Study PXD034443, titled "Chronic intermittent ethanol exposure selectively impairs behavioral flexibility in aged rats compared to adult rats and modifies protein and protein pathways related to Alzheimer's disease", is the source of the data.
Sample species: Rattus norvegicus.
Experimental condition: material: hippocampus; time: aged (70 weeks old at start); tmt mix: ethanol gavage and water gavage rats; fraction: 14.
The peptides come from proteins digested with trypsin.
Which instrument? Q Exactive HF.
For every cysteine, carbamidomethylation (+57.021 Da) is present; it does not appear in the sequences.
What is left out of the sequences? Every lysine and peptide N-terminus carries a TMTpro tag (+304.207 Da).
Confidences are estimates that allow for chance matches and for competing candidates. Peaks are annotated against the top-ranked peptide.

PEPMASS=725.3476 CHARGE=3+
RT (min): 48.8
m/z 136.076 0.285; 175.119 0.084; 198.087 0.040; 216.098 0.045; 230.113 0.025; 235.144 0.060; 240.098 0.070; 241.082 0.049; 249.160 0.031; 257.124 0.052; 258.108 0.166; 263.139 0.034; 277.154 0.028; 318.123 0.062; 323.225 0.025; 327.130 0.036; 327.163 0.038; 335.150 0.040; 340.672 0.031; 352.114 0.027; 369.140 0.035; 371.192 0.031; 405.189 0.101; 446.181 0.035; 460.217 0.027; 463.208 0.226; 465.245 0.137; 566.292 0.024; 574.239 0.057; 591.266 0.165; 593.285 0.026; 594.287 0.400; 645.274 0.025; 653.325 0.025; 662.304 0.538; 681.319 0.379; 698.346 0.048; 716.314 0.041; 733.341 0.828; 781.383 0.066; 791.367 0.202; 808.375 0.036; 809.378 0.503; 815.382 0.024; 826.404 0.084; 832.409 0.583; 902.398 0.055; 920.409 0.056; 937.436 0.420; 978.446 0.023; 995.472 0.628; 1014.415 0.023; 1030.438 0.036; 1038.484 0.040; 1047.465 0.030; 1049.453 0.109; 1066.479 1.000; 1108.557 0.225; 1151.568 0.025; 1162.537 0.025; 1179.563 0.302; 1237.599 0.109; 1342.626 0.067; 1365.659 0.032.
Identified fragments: y1 +R (175.12), y2 +C (335.15), y4 +GA (463.21), y5 +Q (591.27), y6 +A (662.30), y7 +A (733.34), y8 +V (832.41), y9 +Y (995.47), y10 +L (1108.56), y11 +E (1237.60), y12 +Q (1365.66), b1 +C (465.25), b2 +E (594.29), b3 +S (681.32), b4 +Q (809.38), b5 +Q (937.44), b6 +E (1066.48), b7 +L (1179.56), b8 +Y (1342.63), y2-17 (318.12), y4-17 (446.18), y5-17 (574.24), y6-17 (645.27), y7-17 (716.31), y8-17 (815.38), y9-17 (978.45), b4-18 (791.37), b5-17 (920.41), b6-17 (1049.45), b7-17 (1162.54), a2 (566.29), a3 (653.33), a4 (781.38), a6 (1038.48), a7 (1151.57), int. SQ-18 (198.09), int. SQ (216.10), int. QE-28 (230.11), int. YV-28 (235.14), int. QE-18 (240.10), int. LY-28 (249.16), int. QQ (257.12), int. QE (258.11), int. YV (263.14), int. LY (277.15), int. QEL (371.19), imm(Y) (136.08)
Likeliest peptide: CESQQELYVAAQGACR - 0.99
Mods: only the fixed ones | Theoretical neutral mass: 2173.0217 Da | Error: -0.3 ppm | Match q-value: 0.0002 | Organism: Rattus norvegicus | Neutral mass: 2173.021 Da | Order not shown by the fragments: G13-A14